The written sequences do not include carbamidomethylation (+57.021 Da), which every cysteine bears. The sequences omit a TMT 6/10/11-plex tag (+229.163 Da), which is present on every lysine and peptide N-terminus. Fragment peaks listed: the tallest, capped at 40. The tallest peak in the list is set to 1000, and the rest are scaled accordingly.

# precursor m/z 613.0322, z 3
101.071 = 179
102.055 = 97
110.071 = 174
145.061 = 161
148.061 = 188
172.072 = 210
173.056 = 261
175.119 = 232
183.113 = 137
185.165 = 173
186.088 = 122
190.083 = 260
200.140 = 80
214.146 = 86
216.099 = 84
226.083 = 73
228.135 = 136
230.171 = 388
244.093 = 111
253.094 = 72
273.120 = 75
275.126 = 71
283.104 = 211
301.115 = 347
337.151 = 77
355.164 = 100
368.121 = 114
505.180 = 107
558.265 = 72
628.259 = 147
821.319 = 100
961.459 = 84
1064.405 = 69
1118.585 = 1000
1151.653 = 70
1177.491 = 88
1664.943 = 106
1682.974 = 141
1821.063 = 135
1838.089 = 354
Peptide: TMKGSSTPVKN (0.60)
Measured neutral mass: 1836.075 Da
Ion assignments: whole tag = 230.171 | b7 = 1151.653

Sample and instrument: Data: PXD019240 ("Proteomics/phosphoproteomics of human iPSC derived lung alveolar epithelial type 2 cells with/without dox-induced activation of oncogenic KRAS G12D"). Taxon: Homo sapiens. Sample details: strain: iPSC line with NKX2-1 GFP and SFTPC tdTomato reporters; material: iPSC-derived alveolar epithelial type 2 cells; genotype: doxycycline-inducible KRAS G12D in AAVS1; extract: whole proteome; tmt mix: doxycycline vs vehicle. For digestion, trypsin was used. Source instrument: Q Exactive HF-X. Fragment peaks have been charge-reduced to 1+ wherever their charge could be determined.